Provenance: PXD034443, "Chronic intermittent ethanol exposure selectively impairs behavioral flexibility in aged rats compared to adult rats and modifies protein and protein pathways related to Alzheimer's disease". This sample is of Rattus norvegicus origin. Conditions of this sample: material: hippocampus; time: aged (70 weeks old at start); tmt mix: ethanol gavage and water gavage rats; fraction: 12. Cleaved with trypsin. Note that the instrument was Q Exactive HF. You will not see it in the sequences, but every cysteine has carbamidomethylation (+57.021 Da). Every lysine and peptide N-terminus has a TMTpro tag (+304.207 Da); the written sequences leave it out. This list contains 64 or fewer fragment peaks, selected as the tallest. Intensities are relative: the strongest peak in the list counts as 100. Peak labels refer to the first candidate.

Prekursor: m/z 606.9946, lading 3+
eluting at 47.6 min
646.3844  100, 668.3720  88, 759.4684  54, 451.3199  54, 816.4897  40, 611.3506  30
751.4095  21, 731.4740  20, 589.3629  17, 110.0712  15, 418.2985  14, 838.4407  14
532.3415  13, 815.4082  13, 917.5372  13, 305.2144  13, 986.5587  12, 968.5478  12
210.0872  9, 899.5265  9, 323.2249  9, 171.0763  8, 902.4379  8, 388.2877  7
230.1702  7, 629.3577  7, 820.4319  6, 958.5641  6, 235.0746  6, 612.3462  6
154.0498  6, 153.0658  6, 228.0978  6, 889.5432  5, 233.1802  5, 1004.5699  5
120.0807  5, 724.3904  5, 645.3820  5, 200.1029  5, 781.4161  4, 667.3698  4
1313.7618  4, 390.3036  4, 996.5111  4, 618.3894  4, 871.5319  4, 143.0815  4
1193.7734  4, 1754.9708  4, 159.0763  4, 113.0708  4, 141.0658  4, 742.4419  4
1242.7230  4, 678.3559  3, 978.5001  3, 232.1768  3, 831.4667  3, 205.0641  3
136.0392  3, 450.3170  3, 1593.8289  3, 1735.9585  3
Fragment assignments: 451.3199 [y1+]; 611.3506 [y2+]; 668.3720 [y3+]; 815.4082 [y4+]; 902.4379 [y5+]; 418.2985 [b1+]; 532.3415 [b2+]; 589.3629 [b3+]; 646.3844 [b4+]; 759.4684 [b5+]; 816.4897 [b6+]; 917.5372 [b7+]; 1004.5699 [b8+]; 751.4095 [y4-CH4SO+]; 838.4407 [y5-CH4SO+]; 996.5111 [y7-CH4SO+]; 629.3577 [b4-NH3+]; 742.4419 [b5-NH3+]; 899.5265 [b7-H2O+]; 986.5587 [b8-H2O+]; 390.3036 [a1+]; 618.3894 [a4+]; 731.4740 [a5+]; 889.5432 [a7+]; 141.0658 [internal GT-H2O]; 159.0763 [internal GT]; 205.0641 [internal M(+15.99)G]; 235.0746 [internal SM(+15.99)]; 305.2144 [intact tag]
Match: LNGGLGTSM(+15.99)GCK
Certainty: very high
Molecular formula: C63[13C]14H133N17[15N]4O24S2 | Error: -0.3 ppm | Matched intensity: 76% | Species: Rattus norvegicus | Precursor neutral mass: 1817.962 Da | Residues whose order the peaks leave open: none